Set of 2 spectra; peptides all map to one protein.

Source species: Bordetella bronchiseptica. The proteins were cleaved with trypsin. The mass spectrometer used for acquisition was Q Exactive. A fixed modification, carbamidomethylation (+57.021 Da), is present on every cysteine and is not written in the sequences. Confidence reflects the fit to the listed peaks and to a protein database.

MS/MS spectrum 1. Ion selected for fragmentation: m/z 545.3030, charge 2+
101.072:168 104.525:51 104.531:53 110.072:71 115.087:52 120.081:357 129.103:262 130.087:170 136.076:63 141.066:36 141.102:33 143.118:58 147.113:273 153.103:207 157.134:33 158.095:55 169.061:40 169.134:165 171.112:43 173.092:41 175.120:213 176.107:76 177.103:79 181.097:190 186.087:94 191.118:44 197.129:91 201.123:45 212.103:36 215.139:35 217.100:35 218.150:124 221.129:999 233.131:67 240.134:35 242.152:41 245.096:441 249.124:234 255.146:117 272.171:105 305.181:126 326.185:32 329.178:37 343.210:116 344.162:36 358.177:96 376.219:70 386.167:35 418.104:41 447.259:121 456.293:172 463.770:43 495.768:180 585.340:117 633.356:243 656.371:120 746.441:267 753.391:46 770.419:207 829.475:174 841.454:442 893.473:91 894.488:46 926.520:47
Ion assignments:
  147.113 y1 +K
  218.150 y2 +A
  305.181 y3 +S
  376.219 y4 +A
  447.259 y5 +A
  633.356 y7 +SV
  746.441 y8 +I
  893.473 y9 +M[Oxidation]
  495.768 y10 2+ +P
  197.129 b2 +VP
  344.162 b3 +M[Oxidation]
  129.103 y1-H2O
  130.087 y1-NH3
  201.123 y2-NH3
  829.475 y9-CH4SO
  463.770 y10-CH4SO 2+
  169.134 a2
  242.152 internal VAA
  358.177 internal PM[Oxidation]I
First choice: VPM[Oxidation]ISVAASAK [firm, 99%]
Probable co-eluting peptide: TFANAEIAPR (2+, m/z 545.29): y1 175.120, b2 249.124, y2 272.171, y3 343.210, y4 456.293, y6 656.371, y7 770.419, y8 841.454

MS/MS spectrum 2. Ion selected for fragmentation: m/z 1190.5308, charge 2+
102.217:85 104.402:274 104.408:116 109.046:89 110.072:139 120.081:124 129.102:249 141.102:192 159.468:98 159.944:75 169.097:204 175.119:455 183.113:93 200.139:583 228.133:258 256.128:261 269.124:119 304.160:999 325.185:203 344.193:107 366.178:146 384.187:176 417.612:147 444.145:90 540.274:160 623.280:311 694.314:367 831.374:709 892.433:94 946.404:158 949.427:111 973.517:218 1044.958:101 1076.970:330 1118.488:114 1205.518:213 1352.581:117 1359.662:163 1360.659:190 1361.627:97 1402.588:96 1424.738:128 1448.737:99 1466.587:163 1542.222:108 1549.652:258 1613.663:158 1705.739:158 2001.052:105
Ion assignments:
  175.119 y1 +R
  304.160 y2 +E
  623.280 y5 +GFD
  694.314 y6 +A
  831.374 y7 +H
  946.404 y8 +D
  1118.488 y10 +AT
  1205.518 y11 +S
  1466.587 y13 +NM[Oxidation]
  1613.663 y14 +F
  1076.970 y20 2+
  228.133 b2 +NL
  325.185 b3 +P
  1402.588 y13-CH4SO
  200.139 a2
  141.102 internal PA-CO
  169.097 internal PA
  256.128 internal PAS
  384.187 internal PASQ
  540.274 internal PASQGV
  110.072 immonium H
  120.081 immonium F
First choice: NLPASQGVFNM[Oxidation]SATDHAGFDER [firm, 99%]

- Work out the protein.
  Oligopeptide ABC transporter, oligopeptide-binding protein (L490_3575, A0ABR4RJC3).

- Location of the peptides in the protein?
  VPMISVAASAK (112-122), NLPASQGVFNMSATDHAGFDER (348-369).

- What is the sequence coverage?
  The covered part amounts to 33 of 387 residues (9%).